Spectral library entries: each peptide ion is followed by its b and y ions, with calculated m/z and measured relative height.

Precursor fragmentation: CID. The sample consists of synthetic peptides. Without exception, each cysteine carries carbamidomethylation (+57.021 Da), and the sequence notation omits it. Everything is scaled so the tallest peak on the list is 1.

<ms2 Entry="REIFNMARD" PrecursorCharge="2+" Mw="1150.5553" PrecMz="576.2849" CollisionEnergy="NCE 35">
<mz_values>286.151 361.183 396.197 399.235 492.223 498.234 509.766 546.303 606.266 660.346 753.335 791.387 862.424 866.419 995.461</mz_values>
<intensity_values>0.094 0.062 0.031 0.125 0.156 0.062 1.000 0.375 0.094 0.344 0.188 0.406 0.500 0.406 0.344</intensity_values>
<label>"b_2" "y_3" "b_6^2" "b_3" "y_4" "y_8^2" "b_8^2" "b_4" "y_5" "b_5" "y_6" "b_6" "b_7" "y_7" "y_8"</label>
</ms2>

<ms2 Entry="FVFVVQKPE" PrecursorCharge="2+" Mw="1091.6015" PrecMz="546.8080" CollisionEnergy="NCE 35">
<mz_values>245.113 247.144 350.205 373.208 394.213 423.740 424.755 473.274 493.281 501.267 592.349 600.335 699.404 720.408 846.472 848.503</mz_values>
<intensity_values>0.270 0.430 0.030 0.340 0.300 0.320 0.110 0.060 0.440 0.470 0.330 0.730 0.340 0.250 1.000 0.260</intensity_values>
<label>"y_2" "b_2" "y_6^2" "y_3" "b_3" "y_7^2" "b_7^2" "y_8^2" "b_4" "y_4" "b_5" "y_5" "y_6" "b_6" "y_7" "b_7"</label>
</ms2>

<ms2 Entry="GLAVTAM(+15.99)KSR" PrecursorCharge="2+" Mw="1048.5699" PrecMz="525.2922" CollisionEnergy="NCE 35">
<mz_values>171.113 242.150 262.151 341.218 355.187 390.246 404.721 438.236 440.239 442.266 496.781 513.303 537.281 608.318 709.366 808.435 879.472</mz_values>
<intensity_values>0.103 0.621 0.138 0.103 0.172 0.069 0.379 0.034 0.828 0.103 0.103 0.069 0.138 0.379 1.000 0.138 0.138</intensity_values>
<label>"b_2" "b_3" "y_2" "b_4" "y_6^2" "y_3" "y_7^2" "b_9^2" "y_8^2" "b_5" "y_9^2" "b_6" "y_4" "y_5" "y_6" "y_7" "y_8"</label>
</ms2>

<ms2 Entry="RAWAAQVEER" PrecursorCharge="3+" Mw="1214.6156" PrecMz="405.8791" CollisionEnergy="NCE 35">
<mz_values>175.119 217.106 228.146 243.135 266.640 278.653 304.162 330.669 342.682 366.188 392.217 414.225 433.204 456.738 485.262 521.259 532.273 556.299 660.331 684.358 783.426</mz_values>
<intensity_values>0.050 0.010 0.010 0.030 0.290 0.550 0.110 0.490 0.920 0.070 0.510 0.040 0.670 0.080 0.500 0.040 1.000 0.610 0.290 0.320 0.020</intensity_values>
<label>"y_1" "y_3^2" "b_2" "b_4^2" "y_4^2" "b_5^2" "y_2" "y_5^2" "b_6^2" "y_6^2" "b_7^2" "b_3" "y_3" "b_8^2" "b_4" "b_9^2" "y_4" "b_5" "y_5" "b_6" "b_7"</label>
</ms2>

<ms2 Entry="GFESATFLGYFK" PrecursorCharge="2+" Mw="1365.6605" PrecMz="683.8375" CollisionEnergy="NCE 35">
<mz_values>205.097 294.181 334.140 387.713 421.172 438.237 457.245 473.755 492.209 514.266 517.271 581.793 593.257 627.350 655.327 740.325 774.419 853.409 875.466 910.430 946.503 1033.535 1073.494 1162.578 1220.562</mz_values>
<intensity_values>0.040 0.130 0.070 0.020 0.070 0.030 0.260 0.160 0.170 0.510 0.030 0.200 0.380 0.470 1.000 0.080 0.360 0.240 0.680 0.180 0.240 0.540 0.170 0.140 0.160</intensity_values>
<label>"b_2" "y_2" "b_3" "y_6^2" "b_4" "y_7^2" "y_3" "y_8^2" "b_5" "y_4" "y_9^2" "y_10^2" "b_6" "y_5" "y_11^2" "b_7" "y_6" "b_8" "y_7" "b_9" "y_8" "y_9" "b_10" "y_10" "b_11"</label>
</ms2>